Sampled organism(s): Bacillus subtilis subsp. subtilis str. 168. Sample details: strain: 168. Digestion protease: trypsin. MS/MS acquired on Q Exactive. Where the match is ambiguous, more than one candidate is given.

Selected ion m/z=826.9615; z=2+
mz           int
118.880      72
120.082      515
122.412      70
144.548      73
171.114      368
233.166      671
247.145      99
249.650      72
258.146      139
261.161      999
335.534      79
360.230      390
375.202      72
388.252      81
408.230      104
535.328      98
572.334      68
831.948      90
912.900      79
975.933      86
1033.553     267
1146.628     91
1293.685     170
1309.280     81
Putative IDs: {"FLVFLNGAQQFIQK": "90%"}
Molecular formula: C80H121N19O19
Share of listed intensity explained: 74%
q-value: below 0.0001
Neutral mass: 1651.908 Da
Order taken from the database: F1-L2, N6-Q10, I12-K14
Fragment annotation:
imm(F): 120.082
a2: 233.166
int VF: 247.145
y2-NH3: 258.146
b2: 261.161
b3: 360.230
int FLN: 375.202
y3: 388.252
y4: 535.328
y9: 1033.553
y10: 1146.628
y11: 1293.685